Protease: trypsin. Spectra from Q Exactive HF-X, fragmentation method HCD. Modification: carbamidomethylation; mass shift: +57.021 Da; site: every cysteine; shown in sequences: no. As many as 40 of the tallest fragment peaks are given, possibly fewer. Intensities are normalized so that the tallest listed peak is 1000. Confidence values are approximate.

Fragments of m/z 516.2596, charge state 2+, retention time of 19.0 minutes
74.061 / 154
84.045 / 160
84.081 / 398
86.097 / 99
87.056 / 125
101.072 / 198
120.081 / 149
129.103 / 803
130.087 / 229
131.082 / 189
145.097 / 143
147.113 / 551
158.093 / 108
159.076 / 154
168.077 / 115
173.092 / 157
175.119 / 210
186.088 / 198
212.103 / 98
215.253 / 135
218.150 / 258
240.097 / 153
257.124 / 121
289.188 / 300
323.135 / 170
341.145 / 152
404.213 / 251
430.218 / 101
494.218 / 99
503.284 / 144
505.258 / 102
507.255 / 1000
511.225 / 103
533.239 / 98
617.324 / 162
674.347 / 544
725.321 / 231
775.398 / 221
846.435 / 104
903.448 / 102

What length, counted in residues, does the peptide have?
Its length is 11 residues.

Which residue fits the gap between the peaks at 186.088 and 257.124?
The gap equals 71.036 and corresponds to alanine (A), which has a residue mass of 71.037.

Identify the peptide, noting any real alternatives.
QGATGNVDAAK
Chance of being right: 0.99

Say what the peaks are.
y1+ +K = 147.113; y2+ +A = 218.150; y3+ +A = 289.188; y4+ +D = 404.213; y5+ +V = 503.284; y6+ +N = 617.324; y7+ +G = 674.347; y8+ +T = 775.398; y9+ +A = 846.435; y10+ +G = 903.448; b2+ +QG = 186.088; b3+ +A = 257.124; y1-H2O+ = 129.103; y1-NH3+ = 130.087; b2-H2O+ = 168.077; b3-NH3+ = 240.097; b4-NH3+ = 341.145; b6-H2O+ = 511.225; b8-H2O+ = 725.321; a1+ = 101.072; a2+ = 158.093; precursor-H2O++ = 507.255; internal TG-CO = 131.082; internal AT-CO = 145.097; internal TG = 159.076; internal AT = 173.092; imm T = 74.061; imm Q-NH3 = 84.045; imm K-NH3 = 84.081; imm N = 87.056

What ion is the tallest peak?
The peak at m/z 507.255 is precursor-H2O++: the whole peptide after loss of water.